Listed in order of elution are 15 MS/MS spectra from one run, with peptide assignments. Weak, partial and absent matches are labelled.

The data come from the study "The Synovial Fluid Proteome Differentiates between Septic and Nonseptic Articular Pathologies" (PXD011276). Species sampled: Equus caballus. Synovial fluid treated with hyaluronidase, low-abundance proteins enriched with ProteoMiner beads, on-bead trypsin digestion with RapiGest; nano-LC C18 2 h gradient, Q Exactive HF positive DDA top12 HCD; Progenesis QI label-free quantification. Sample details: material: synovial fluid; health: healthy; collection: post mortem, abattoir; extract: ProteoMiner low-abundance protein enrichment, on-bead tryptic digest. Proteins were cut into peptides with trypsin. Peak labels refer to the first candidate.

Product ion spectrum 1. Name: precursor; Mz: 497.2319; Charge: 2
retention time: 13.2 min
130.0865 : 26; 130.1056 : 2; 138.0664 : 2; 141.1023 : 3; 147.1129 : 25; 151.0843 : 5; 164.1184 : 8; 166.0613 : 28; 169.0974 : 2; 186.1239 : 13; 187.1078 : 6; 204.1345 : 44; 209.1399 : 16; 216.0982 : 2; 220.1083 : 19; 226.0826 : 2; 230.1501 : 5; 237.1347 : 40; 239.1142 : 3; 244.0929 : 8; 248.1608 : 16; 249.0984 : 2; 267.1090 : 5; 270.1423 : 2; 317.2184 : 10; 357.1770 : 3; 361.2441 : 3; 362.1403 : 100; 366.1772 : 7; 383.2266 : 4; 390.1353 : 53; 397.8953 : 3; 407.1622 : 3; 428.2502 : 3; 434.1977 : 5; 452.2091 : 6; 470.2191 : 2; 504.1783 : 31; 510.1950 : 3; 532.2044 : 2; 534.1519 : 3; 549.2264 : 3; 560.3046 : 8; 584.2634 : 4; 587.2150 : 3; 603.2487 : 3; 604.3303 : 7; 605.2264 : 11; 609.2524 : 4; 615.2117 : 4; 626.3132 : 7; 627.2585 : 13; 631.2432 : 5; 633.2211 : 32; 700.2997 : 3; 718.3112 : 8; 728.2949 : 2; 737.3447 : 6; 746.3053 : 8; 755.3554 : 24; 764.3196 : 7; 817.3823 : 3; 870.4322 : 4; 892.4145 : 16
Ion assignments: y1-NH3 (130.09), y1 (147.11), a2 (209.14), internal-NE-CO (216.10), internal-NE-H2O (226.08), y2-H2O (230.15), b2 (237.13), internal-NE (244.09), y2 (248.16), internal-NEI (357.18), y3 (361.24), a3 (362.14), b3 (390.14), b4 (504.18), internal-HE(+23.96)NE (534.15), y5 (604.33), a5 (605.23), b5-H2O (615.21), b5 (633.22), a6 (718.31), b6-H2O (728.29), b6 (746.31)
Proposed sequence: VHENEITK and an aluminium ion in place of three protons (+23.958 Da), position not fixed by the fragments (good)
From protein: Decorin (DCN, O46542)

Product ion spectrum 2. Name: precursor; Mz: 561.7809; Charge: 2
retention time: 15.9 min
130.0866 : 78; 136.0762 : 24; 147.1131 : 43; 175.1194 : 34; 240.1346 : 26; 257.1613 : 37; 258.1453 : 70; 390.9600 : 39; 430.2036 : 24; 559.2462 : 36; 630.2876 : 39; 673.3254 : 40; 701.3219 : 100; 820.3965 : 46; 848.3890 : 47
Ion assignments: y1-NH3 (130.09), y1 (147.11), y2-H2O (257.16), y2-NH3 (258.15), b3 (430.20), b4 (559.25), b5 (630.29), a6 (673.33), b6 (701.32), a7 (820.40), b7 (848.39)
Proposed sequence: (+57.02)-RTDEAAFQK (fair)

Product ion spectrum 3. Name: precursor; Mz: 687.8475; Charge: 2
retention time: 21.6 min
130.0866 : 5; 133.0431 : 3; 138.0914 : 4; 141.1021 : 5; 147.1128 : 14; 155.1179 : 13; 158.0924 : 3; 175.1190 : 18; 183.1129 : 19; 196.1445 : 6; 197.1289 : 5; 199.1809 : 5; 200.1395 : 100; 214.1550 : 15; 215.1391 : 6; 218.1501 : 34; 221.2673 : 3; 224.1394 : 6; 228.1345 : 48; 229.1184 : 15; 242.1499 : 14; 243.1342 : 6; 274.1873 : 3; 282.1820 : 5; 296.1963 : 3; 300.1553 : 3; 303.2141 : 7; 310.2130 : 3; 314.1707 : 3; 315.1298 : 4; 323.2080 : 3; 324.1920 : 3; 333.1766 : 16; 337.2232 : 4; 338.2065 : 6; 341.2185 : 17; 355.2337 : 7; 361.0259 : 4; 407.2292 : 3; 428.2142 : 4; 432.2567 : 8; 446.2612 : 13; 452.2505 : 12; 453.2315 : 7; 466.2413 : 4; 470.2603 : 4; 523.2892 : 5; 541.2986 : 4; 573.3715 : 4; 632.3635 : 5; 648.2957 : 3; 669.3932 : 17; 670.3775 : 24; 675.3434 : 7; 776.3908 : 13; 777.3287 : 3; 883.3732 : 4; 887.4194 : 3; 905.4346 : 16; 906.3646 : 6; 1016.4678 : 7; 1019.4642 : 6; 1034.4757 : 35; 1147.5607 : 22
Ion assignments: y1-NH3 (130.09), y1 (147.11), a2 (200.14), internal-IE-CO (215.14), b2 (228.13), internal-IE (243.13), y2 (303.21), b3-H2O (323.21), b3-NH3 (324.19), b3 (341.22), y3 (432.26), b4-H2O (452.25), b4-NH3 (453.23), b4 (470.26), y5 (675.34), y6 (776.39), y7-H2O (887.42), y7 (905.43), y8-H2O (1016.47), y8 (1034.48), y9 (1147.56)
Proposed sequence: NLIEQ(+0.98)TNEERK (firm)
Theoretical neutral mass: 1373.6787 Da | Backbone bonds with an ion: 8 of 10 | From protein: Clusterin (CLU, Q29482) | Order not shown by the fragments: N1-L2, N7-E8

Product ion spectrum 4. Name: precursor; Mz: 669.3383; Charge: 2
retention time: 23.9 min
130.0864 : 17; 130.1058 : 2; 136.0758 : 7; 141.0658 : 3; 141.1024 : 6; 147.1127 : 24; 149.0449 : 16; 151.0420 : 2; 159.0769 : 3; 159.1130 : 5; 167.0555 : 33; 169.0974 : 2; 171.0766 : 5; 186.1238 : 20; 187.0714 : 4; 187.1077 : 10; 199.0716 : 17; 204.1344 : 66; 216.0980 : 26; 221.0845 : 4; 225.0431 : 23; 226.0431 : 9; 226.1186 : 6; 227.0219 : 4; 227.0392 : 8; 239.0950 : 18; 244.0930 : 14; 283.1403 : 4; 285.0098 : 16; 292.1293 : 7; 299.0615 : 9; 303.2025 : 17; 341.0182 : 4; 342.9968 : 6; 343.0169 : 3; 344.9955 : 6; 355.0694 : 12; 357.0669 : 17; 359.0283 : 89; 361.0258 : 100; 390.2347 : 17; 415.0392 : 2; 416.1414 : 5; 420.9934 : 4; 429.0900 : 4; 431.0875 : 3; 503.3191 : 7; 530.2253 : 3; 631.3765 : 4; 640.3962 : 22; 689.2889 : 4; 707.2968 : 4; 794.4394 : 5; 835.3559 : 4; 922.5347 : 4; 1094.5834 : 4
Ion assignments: y1-NH3 (130.09), immonium Y (136.08), y1 (147.11), y2-H2O (186.12), y2-NH3 (187.11), y2 (204.13), a2 (216.10), b2 (244.09), y3 (303.20), y4 (390.23), b4 (416.14), y5 (503.32), y6 (631.38), b6-H2O (689.29), b6 (707.30), y7 (794.44), b7 (835.36), y8 (922.53), y10 (1094.58)
Proposed sequence: (+57.02)-GEGDKYQLSVGK (fair)

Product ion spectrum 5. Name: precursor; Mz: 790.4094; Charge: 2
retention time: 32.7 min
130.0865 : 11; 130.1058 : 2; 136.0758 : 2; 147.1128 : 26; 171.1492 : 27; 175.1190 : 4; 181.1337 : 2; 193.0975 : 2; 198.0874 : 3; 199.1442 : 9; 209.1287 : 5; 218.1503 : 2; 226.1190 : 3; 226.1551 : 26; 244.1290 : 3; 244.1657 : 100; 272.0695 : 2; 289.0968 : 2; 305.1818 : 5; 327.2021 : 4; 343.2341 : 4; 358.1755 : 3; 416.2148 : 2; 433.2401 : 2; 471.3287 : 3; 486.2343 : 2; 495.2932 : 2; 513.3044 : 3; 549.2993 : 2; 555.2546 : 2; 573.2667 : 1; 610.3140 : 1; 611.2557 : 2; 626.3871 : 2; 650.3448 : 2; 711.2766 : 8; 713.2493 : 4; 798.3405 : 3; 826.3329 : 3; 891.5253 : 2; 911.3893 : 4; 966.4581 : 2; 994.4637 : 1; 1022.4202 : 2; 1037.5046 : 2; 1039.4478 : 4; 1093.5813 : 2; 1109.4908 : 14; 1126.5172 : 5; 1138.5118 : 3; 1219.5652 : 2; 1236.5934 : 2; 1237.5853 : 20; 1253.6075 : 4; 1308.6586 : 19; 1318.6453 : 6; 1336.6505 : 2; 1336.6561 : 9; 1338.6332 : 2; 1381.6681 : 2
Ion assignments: y1-NH3 (130.09), y1 (147.11), a2 (171.15), b2-H2O (181.13), b2 (199.14), y2-H2O (226.16), internal-DK (244.13), y2 (244.17), internal-QC(+57.02) (289.10), b3 (327.20), y3 (343.23), y4 (471.33), b6 (711.28), b9 (994.46), y10 (1093.58), b10 (1109.49), b11-H2O (1219.57), y11-NH3 (1236.59), b11 (1237.59), y11 (1253.61), a12 (1308.66), b12-H2O (1318.65), b12 (1336.66), y12 (1381.67)
Proposed sequence: VVQC(+57.02)SDLGLDKVPK and a sodium ion in place of a proton (+21.982 Da), position not fixed by the fragments (good)
From protein: Decorin (DCN, O46542)

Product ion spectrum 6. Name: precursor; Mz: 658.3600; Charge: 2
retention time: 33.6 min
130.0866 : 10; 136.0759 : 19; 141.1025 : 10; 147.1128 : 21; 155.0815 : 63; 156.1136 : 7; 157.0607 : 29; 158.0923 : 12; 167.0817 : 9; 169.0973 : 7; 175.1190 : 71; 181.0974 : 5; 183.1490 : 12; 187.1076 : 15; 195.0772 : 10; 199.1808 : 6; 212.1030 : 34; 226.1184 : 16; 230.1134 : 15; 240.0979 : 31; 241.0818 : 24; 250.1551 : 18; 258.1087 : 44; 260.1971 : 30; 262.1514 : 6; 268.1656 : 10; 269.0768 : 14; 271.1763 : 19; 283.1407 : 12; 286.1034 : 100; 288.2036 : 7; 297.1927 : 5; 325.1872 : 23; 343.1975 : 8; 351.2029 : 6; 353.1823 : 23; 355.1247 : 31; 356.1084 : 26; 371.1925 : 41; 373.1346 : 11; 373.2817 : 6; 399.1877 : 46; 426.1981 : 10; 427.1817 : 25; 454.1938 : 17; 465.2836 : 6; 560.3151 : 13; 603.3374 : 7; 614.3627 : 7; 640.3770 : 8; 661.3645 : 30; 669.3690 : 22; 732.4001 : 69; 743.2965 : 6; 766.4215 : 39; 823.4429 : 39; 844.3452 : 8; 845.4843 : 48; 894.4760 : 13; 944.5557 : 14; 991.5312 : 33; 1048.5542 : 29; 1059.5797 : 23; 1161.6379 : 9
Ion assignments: b2 (155.08), y1-NH3 (158.09), y1 (175.12), internal-PGG (212.10), internal-GPA (226.12), b3-H2O (250.16), b3 (268.17), y2-NH3 (271.18), internal-GPAG (283.14), y2 (288.20), a4 (297.19), b4 (325.19), y7 (669.37), y8 (766.42), y9 (823.44), y10 (894.48), y11 (991.53), y12 (1048.55), y13 (1161.64)
Proposed sequence: GPLGPAGPPGGP(+15.99)GLR (tentative) or GPLGPAGPP(+15.99)GGPGLR (speculative)
Too few site-determining ions to place the modification firmly.

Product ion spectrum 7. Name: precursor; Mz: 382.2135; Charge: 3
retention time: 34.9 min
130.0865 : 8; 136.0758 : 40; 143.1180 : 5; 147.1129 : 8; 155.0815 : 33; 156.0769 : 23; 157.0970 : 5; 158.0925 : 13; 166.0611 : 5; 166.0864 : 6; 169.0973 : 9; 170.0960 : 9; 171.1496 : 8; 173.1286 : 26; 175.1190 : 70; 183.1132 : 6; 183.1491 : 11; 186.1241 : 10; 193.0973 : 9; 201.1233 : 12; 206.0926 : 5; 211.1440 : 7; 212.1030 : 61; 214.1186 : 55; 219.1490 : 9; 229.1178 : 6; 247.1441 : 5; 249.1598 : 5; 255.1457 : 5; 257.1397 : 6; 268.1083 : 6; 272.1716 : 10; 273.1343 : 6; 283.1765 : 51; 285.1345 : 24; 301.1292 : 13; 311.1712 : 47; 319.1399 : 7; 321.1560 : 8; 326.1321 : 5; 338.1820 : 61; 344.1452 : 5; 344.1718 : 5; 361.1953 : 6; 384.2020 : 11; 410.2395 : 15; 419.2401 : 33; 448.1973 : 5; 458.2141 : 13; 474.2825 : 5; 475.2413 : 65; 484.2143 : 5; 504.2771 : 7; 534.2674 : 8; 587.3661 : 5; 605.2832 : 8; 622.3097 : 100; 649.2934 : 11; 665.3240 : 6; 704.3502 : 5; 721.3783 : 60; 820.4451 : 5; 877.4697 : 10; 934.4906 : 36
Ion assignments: immonium Y (136.08), internal-PG (155.08), internal-GV (157.10), y1-NH3 (158.09), y1 (175.12), a2 (183.15), b2 (211.14), internal-PGG (212.10), internal-GGV (214.12), internal-VF-CO (219.15), internal-VF (247.14), internal-FH-CO (257.14), internal-HY-CO (273.13), internal-FH (285.13), internal-HY (301.13), internal-PGGV (311.17), y2-NH3 (321.16), y2 (338.18), y5++ (361.20), internal-VFH (384.20), internal-PGGVV (410.24), internal-FHY (448.20), y3-NH3 (458.21), y3 (475.24), y4-NH3 (605.28), y4 (622.31), y5-NH3 (704.35), y5 (721.38), y6 (820.45), y7 (877.47), y8 (934.49)
Proposed sequence: LPGGVVFHYR (firm)
Theoretical neutral mass: 1143.6189 Da | Backbone bonds with an ion: 8 of 9 | From protein: Aggrecan core protein (ACAN, F7C3C6) | Order not shown by the fragments: L1-P2

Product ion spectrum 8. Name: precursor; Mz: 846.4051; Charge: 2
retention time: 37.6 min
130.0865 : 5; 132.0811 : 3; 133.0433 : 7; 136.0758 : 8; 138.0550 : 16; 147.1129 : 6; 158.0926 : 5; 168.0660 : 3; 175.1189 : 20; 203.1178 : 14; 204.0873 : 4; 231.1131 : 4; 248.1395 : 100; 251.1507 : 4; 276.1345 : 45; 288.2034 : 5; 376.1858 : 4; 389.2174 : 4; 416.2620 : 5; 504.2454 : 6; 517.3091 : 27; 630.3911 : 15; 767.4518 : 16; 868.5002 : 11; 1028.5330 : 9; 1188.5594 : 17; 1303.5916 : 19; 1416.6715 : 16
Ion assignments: immonium C(cam) (133.04), y1-NH3 (158.09), y1 (175.12), a2 (248.14), internal-HI (251.15), b2 (276.13), y2 (288.20), internal-FLD (376.19), b3 (389.22), y3 (416.26), b4 (504.25), y4 (517.31), y5 (630.39), y6 (767.45), y7 (868.50), y8 (1028.53), y9 (1188.56), y10 (1303.59), y11 (1416.67)
Proposed sequence: (+57.02)-AFLDC(+57.02)C(+57.02)THITQLR (fair)

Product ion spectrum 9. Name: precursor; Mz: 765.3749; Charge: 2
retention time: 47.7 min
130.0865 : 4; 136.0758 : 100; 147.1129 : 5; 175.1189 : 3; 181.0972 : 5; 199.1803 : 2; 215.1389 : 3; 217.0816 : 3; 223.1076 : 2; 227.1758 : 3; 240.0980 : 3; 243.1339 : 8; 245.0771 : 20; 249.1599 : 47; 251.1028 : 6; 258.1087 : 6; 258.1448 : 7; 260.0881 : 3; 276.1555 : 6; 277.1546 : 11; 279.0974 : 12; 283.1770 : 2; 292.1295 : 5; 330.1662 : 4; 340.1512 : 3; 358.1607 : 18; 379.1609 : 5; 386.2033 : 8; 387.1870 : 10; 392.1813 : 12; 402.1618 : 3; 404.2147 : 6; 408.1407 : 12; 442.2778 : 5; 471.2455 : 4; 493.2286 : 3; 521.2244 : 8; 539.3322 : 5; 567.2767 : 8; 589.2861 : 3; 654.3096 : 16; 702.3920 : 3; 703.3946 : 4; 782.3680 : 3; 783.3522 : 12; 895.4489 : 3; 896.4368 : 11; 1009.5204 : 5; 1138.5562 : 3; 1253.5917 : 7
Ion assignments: y1-NH3 (130.09), immonium Y (136.08), y1 (147.11), internal-LL-CO (199.18), internal-EL-CO (215.14), internal-Q(+0.98)S (217.08), internal-SY-CO (223.11), internal-LL (227.18), internal-QE-H2O (240.10), internal-EL (243.13), internal-DE (245.08), a2 (249.16), internal-SY (251.10), internal-QE (258.11), y2-H2O (258.14), y2 (276.16), b2 (277.15), internal-YD (279.10), internal-YQ (292.13), internal-LQ(+0.98)S (330.17), internal-DEL-H2O (340.15), internal-DEL (358.16), internal-SYQ (379.16), y3-H2O (386.20), y3-NH3 (387.19), b3 (392.18), y3 (404.21), internal-YDE (408.14), internal-DELL (471.25), a4 (493.23), b4 (521.22), y4 (567.28), y5 (654.31), y6 (783.35), y7 (896.44), y8 (1009.52), y9 (1138.56), y10 (1253.59)
Proposed sequence: LYDELLQ(+0.98)SYQEK (firm)
Theoretical neutral mass: 1528.7297 Da | Backbone bonds with an ion: 10 of 11 | From protein: Clusterin (CLU, Q29482) | Order not shown by the fragments: L1-Y2

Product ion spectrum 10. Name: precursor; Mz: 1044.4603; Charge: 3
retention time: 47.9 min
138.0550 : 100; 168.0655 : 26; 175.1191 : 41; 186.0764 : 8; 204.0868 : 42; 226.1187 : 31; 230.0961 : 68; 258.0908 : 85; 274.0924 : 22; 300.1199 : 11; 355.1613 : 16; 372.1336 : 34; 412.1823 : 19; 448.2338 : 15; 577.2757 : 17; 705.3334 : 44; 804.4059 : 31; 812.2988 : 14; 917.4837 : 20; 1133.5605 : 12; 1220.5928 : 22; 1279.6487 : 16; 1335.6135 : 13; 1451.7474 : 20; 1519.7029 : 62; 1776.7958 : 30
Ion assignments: y1 (175.12), internal-PSD (300.12), internal-PQE (355.16), internal-PC(+57.02)N (372.13), internal-PQEG (412.18), y3 (448.23), y4 (577.28), y5 (705.33), y6 (804.41), b8-H2O (812.30), y7 (917.48), y9 (1133.56), y10 (1220.59), y11 (1335.61), y13 (1519.70), y15 (1776.80)
Proposed sequence: QGEGSPC(+57.02)NPQEGLPC(+57.02)PSDSSELVQEC(+57.02)LR selected as M+1 (good)
Theoretical neutral mass: 3129.3438 Da | Backbone bonds with an ion: 11 of 27 | From protein: Hexokinase-3 (HK3, F6Z3G9) | Order not shown by the fragments: Q1-L13, P14-C15, P16-S17, S20-E21, C26-L27

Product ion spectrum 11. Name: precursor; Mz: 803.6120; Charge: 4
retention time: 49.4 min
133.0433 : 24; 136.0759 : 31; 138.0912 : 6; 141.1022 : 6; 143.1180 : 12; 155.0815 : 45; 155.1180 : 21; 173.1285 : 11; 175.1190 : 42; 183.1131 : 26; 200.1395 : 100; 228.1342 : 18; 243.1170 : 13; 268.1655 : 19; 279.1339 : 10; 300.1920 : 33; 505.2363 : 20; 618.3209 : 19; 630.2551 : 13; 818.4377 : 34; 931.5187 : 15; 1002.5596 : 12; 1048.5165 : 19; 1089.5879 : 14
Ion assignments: immonium C(cam) (133.04), immonium Y (136.08), internal-PG (155.08), y1 (175.12), a2 (200.14), b2 (228.13), internal-LPG (268.17), y4 (505.24), y5 (618.32), internal-PGLC(+57.02)SD (630.26), y7 (818.44), y8 (931.52), y9 (1002.56), y10 (1089.59)
Proposed sequence: NLPGLC(+57.02)SDYC(+57.02)SAFHSNC(+57.02)HSAISLLTNDR selected as M+2 (good)
Theoretical neutral mass: 3208.4125 Da | Backbone bonds with an ion: 8 of 27 | From protein: HHIP like 2 (HHIPL2, F6TAH8) | Order not shown by the fragments: N1-L2, P3-H18, S22-L23, T25-D27

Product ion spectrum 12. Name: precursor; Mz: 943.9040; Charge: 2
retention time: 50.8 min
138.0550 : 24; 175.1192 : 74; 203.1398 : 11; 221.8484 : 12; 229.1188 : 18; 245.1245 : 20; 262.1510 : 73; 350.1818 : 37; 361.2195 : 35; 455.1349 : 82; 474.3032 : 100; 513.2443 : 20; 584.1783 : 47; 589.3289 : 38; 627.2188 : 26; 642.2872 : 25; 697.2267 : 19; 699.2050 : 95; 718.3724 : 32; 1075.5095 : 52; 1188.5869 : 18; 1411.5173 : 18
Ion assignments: y1 (175.12), internal-LD (229.12), y2-NH3 (245.12), y2 (262.15), y3 (361.22), b4 (455.13), y4 (474.30), b5 (584.18), y5 (589.33), b6 (699.21), y6 (718.37), y9 (1075.51), y10 (1188.59)
Proposed sequence: SDLDEDIMPEEDIVSR with an aluminium ion in place of three protons (+23.958 Da) (unlocalised) (good)
From protein: Complement C3 (C3, A0A9L0RG95)

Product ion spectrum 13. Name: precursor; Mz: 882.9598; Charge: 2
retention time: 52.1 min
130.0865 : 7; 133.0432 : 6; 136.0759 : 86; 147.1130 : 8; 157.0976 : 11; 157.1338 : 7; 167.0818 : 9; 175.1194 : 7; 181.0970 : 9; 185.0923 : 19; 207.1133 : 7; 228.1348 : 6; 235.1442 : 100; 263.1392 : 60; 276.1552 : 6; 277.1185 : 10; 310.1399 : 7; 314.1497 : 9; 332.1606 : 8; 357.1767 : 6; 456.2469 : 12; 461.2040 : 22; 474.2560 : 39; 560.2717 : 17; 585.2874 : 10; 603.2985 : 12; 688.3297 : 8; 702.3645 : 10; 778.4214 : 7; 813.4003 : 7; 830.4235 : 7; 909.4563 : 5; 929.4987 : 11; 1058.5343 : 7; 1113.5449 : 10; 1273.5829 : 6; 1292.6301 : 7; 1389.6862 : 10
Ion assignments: y1-NH3 (130.09), immonium Y (136.08), y1 (147.11), internal-PS-CO (157.10), internal-PS-H2O (167.08), internal-PS (185.09), internal-VQ (228.13), a2 (235.14), b2 (263.14), y2 (276.16), internal-FE (277.12), internal-PSF-H2O (314.15), internal-PSF (332.16), internal-EVQ (357.18), y4-H2O (456.25), internal-PSFE (461.20), y4 (474.26), internal-PSFEV (560.27), y5-H2O (585.29), y5 (603.30), internal-PSFEVQ (688.33), y6 (702.36), y7-NH3 (813.40), y7 (830.42), y8 (929.50), y9 (1058.53), y11 (1292.63), y12 (1389.69)
Proposed sequence: YVLPSFEVQVEPTEK (firm)
Theoretical neutral mass: 1763.8982 Da | Backbone bonds with an ion: 11 of 14 | From protein: Complement C3 (C3, A0A9L0RG95) | Order not shown by the fragments: Y1-V2, S5-F6, P12-T13

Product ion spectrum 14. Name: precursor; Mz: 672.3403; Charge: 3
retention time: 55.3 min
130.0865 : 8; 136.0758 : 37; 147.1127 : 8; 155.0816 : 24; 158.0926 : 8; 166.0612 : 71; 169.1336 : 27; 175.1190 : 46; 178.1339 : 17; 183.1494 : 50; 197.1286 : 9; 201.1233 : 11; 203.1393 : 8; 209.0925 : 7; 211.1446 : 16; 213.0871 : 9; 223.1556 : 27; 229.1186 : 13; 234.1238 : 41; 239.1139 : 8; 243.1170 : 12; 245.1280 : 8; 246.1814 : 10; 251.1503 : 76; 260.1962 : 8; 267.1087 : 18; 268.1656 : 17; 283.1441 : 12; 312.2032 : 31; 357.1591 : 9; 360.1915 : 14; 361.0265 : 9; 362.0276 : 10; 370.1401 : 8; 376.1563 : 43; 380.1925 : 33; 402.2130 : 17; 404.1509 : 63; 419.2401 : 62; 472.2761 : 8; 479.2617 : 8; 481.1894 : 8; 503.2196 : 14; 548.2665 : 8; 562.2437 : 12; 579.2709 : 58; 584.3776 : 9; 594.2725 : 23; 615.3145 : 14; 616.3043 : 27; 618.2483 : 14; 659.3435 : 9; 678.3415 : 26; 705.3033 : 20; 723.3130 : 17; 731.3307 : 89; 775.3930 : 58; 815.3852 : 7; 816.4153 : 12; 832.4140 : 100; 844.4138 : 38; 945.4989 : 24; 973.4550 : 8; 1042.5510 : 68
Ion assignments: internal-GP (155.08), y1-NH3 (158.09), internal-PV-CO (169.13), y1 (175.12), internal-PL-CO (183.15), internal-PV (197.13), internal-LD-CO (201.12), internal-PL (211.14), a2 (223.16), internal-LD (229.12), internal-PF (245.13), b2 (251.15), internal-PLG (268.17), internal-PVC(+57.02) (357.16), a3 (376.16), y3-NH3 (402.21), b3 (404.15), y3 (419.24), internal-E(+23.96)VLD (481.19), b4 (503.22), y4-NH3 (562.24), y4 (579.27), b5 (616.30), y5 (678.34), b6 (731.33), y6 (775.39), y7-NH3 (815.39), a7 (816.42), y7 (832.41), b7 (844.41), y8 (945.50), b8 (973.46), y9 (1042.55)
Proposed sequence: IHEVLDLEPLGPVC(+57.02)PFR plus an aluminium ion in place of three protons (+23.958 Da), site not determined (good)
From protein: Decorin (DCN, O46542)

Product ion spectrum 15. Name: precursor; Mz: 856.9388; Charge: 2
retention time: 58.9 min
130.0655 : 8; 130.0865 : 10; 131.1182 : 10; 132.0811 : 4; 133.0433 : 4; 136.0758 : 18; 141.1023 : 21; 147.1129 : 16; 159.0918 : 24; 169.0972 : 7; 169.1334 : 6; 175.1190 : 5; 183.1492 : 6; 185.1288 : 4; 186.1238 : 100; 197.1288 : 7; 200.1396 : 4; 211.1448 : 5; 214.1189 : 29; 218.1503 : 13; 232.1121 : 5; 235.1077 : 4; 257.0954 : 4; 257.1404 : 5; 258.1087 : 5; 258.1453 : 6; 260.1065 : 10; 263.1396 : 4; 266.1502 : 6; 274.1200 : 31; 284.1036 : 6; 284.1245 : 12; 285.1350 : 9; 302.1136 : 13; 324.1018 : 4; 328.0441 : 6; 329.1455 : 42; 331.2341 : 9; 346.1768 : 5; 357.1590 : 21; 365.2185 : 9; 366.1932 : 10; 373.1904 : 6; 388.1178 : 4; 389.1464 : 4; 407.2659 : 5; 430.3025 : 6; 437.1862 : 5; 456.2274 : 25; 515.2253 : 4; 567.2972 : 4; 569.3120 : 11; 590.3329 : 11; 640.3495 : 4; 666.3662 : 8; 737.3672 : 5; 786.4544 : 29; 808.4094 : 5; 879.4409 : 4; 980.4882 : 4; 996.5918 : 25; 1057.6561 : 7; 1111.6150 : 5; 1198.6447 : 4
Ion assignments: y1-NH3 (130.09), immonium C(cam) (133.04), y1 (147.11), immonium W (159.09), internal-PV-CO (169.13), internal-PL-CO (183.15), internal-IA (185.13), a2 (186.12), internal-PV (197.13), y2-H2O (200.14), internal-PL (211.14), b2 (214.12), y2 (218.15), internal-VC(+57.02)-CO (232.11), internal-VC(+57.02) (260.11), internal-WS (274.12), internal-DW (302.11), b3 (329.15), y3 (331.23), internal-PVC(+57.02) (357.16), internal-C(+57.02)VI (373.19), internal-DWS (389.15), internal-PLPV (407.27), y4 (430.30), internal-PVC(+57.02)V (456.23), b4 (515.23), internal-PLPVC(+57.02) (567.30), internal-PVC(+57.02)VI (569.31), y5 (590.33), internal-PVC(+57.02)VIA (640.35), internal-PLPVC(+57.02)V (666.37), y7 (786.45), y9 (996.59), y10 (1111.62), y11 (1198.64)
Proposed sequence: (+57.02)-GVDWSDPLPVC(+57.02)VIAK (fair)